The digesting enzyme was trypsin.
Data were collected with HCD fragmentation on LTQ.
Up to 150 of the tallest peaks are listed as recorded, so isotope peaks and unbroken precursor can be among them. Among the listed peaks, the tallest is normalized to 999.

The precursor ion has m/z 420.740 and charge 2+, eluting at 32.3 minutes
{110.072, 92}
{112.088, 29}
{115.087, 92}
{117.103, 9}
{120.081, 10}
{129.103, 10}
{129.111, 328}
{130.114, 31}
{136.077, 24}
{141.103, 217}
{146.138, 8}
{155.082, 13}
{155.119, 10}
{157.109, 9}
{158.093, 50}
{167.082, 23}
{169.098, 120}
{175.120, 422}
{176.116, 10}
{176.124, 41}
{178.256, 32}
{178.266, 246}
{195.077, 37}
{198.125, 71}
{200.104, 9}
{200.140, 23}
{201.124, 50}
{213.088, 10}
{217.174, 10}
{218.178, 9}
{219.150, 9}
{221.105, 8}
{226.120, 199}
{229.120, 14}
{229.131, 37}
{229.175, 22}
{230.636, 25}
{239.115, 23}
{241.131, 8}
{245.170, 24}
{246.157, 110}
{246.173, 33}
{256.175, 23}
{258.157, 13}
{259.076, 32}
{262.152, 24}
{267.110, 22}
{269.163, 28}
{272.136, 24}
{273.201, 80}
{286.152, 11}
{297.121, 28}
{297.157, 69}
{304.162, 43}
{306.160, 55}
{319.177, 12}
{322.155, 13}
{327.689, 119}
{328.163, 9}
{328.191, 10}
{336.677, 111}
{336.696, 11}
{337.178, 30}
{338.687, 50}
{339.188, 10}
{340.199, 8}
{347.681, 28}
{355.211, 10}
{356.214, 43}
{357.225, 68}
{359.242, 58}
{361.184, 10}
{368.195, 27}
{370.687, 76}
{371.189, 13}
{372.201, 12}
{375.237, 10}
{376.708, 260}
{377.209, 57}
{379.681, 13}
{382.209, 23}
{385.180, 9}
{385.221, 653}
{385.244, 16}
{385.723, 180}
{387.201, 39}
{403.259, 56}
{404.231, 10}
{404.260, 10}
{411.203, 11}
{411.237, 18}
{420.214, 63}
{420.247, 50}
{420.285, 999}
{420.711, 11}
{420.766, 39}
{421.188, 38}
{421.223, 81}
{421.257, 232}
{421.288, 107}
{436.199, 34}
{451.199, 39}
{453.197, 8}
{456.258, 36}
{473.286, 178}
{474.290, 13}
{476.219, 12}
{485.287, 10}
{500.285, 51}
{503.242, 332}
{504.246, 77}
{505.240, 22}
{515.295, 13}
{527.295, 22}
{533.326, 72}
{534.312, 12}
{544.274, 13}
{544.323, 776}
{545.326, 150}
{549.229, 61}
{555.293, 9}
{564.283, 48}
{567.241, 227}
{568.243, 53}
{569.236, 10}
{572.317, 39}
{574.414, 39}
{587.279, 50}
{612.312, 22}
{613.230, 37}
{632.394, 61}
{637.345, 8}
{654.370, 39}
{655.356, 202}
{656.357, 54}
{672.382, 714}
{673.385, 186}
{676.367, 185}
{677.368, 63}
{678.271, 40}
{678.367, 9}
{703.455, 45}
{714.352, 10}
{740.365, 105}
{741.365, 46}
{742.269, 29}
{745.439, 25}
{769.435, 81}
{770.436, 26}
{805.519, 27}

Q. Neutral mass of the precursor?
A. 839.465 Da, i.e. (m/z − 1.00728) × 2.

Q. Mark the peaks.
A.
175.120	y1
246.157	y2
359.242	y3
473.286	y4
544.323	y5
672.382	y6
336.696	y6 2+
769.435	y7
385.221	y7 2+
169.098	b2
297.157	b3
368.195	b4
157.109	y1-H2O
158.093	y1-NH3
229.131	y2-NH3
456.258	y4-NH3
527.295	y5-NH3
655.356	y6-NH3
376.708	y7-NH3 2+
141.103	a2
269.163	a3
340.199	a4
198.125	int(PQ-CO)
200.104	int(QA)
226.120	int(PQ)
411.203	int(PQAN)
112.088	immonium R-NH3
176.124	y1 isotope
377.209	y7-NH3 2+ isotope
385.723	y7 2+ isotope
474.290	y4 isotope
545.326	y5 isotope
656.357	y6-NH3 isotope
673.385	y6 isotope
770.436	y7 isotope

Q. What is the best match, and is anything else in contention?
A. APQANIAR
Confidence: high

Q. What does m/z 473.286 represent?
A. The identity of the m/z 473.286 peak is y4: the last 4 residues (NIAR), charge 1+.

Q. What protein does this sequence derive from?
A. Hypothetical conserved protein (RHE_CH02559, Q2K753), residues 131 to 138.